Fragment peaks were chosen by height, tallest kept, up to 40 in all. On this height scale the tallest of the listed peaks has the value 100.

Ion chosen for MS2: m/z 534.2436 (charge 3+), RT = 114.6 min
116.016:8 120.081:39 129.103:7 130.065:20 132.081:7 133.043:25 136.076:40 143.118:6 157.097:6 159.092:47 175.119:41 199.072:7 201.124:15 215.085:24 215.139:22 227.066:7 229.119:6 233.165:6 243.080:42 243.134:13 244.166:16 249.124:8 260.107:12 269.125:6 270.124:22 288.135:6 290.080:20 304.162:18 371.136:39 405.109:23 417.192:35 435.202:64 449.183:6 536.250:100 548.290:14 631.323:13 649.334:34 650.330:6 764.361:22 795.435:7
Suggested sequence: WTFLC(cam)EDLTMER [0.99]
Calculated monoisotopic mass: 1599.7062 Da
Precursor error: +1.8 ppm
Intensity explained: 67%
Cleavages seen: 8 of 11
Organism: Nematostella vectensis
Precursor neutral mass: 1599.709 Da
Termini: one end was not made by the enzyme
Residues whose order the peaks leave open: W1-T2, C5-E6, T9-M10
Fragment annotation:
y4	536.25
b3	435.20
immonium W	159.09
y1	175.12
immonium F	120.08
b3-H2O	417.19
y5	649.33
immonium C(cam)	133.04
int C(cam)ED	405.11
b2-H2O	270.12
int LT	215.14
y6	764.36
int C(cam)E	290.08
y2	304.16
int DL-CO	201.12
b4	548.29
y5-H2O	631.32
int TF	249.12
b2	288.14
int DL	229.12

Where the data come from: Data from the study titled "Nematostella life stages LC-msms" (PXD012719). The sample material stems from Nematostella vectensis. The proteins underwent trypsin digestion. Run on Q Exactive, fragmented with HCD.